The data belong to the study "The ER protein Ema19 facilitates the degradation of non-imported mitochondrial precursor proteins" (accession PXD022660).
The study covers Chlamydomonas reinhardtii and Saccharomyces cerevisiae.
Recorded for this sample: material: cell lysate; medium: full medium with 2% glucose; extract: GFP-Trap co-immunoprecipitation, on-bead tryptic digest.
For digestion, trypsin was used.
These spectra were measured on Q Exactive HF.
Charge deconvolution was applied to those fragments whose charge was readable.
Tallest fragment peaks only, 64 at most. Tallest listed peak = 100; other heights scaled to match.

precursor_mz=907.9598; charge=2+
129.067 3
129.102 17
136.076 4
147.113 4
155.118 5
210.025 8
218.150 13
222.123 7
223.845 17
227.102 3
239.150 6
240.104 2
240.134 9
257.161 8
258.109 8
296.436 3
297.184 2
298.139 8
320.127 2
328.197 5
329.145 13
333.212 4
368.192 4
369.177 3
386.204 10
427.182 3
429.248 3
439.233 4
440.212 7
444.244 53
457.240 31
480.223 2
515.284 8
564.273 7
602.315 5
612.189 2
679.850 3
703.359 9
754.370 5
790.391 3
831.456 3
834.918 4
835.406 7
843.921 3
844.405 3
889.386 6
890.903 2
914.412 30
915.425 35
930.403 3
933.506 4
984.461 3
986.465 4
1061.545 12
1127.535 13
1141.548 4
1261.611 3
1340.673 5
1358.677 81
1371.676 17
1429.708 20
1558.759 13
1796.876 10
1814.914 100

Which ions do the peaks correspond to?
147.113	y1+ +K
218.150	y2+ +A
444.244	y4+ +PE
515.284	y5+ +A
602.315	y6+ +S
703.359	y7+ +T
831.456	y8+ +K
1061.545	y10+ +ET
1261.611	y12+ +AE
1358.677	y13+ +P
679.850	y13++
1429.708	y14+ +A
1558.759	y15+ +E
843.921	y16++ +Q
257.161	b2+ +KQ
386.204	b3+ +E
457.240	b4+ +A
754.370	b7+ +PAE
984.461	b9+ +ET
1371.676	b13+
834.918	b16++ +PEA
129.102	y1-H2O+
1340.673	y13-H2O+
835.406	y16-NH3++
239.150	b2-H2O+
240.134	b2-NH3+
368.192	b3-H2O+
369.177	b3-NH3+
439.233	b4-H2O+
440.212	b4-NH3+
790.391	b15-H2O++
429.248	a4+
1814.914	p+
227.102	int PE
258.109	int QE
298.139	int EAP
329.145	int QEA
427.182	int PAEE

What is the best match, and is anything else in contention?
1. KQEAPAEETKTSAPEAK [99%]

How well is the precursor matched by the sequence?
Using the theoretical m/z of 907.9602, one obtains an error of -0.4 ppm.

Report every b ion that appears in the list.
b2, b3, b4, b7, b9, b13 and b16.

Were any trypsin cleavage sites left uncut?
missed=2; after K1 and K10.

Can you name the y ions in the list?
y1, y2, y4, y5, y6, y7, y8, y10, y12, y13, y14, y15 and y16.